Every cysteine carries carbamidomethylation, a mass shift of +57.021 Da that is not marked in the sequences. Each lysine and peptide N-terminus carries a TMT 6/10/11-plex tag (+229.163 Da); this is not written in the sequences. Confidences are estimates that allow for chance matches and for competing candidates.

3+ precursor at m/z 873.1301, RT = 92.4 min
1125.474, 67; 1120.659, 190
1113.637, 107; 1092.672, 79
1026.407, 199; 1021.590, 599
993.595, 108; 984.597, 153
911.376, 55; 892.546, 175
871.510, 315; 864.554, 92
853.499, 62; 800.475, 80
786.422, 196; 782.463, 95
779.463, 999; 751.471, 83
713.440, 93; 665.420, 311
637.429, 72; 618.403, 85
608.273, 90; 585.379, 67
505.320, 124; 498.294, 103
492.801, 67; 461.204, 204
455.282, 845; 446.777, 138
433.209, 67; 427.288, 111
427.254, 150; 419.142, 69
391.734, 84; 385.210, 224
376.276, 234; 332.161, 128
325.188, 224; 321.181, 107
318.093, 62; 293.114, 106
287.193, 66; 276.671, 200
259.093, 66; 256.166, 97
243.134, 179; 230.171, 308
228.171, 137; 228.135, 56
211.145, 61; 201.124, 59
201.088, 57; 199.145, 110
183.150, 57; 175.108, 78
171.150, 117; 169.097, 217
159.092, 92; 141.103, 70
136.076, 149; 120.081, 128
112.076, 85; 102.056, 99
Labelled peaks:
175.108: y2
287.193: b1
455.282: b3
665.420: b5
779.463: b6
892.546: b7
1021.590: b8
1120.659: b9
256.166: y3-H2O
427.288: a3
637.429: a5
751.471: a6
864.554: a7
993.595: a8
318.093: internal-SDD
325.188: internal-PLN
332.161: internal-PAY
419.142: internal-TSDD
461.204: internal-PAYE
608.273: internal-PAYEF
102.056: imm(E)
120.081: imm(F)
136.076: imm(Y)
230.171: cleaved tag
Putative peptide: GPAPLNLEVPAYEFTSDDVVVVG (0.90)
PTMs: only the fixed ones
Calculated monoisotopic mass: 2616.3526 Da
Intensity explained: 53%
Bonds covered: 8 of 22
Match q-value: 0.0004
Measured neutral mass: 2616.368 Da
Stretches of unproven order: P2-A3, P4-L5, P10-V21, V22-G23

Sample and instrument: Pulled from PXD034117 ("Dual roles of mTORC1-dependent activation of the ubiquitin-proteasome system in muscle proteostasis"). Material from Mus musculus was analysed. Conditions of this sample: material: skeletal muscle. Digestion enzyme: trypsin. For these measurements the instrument was Q Exactive HF.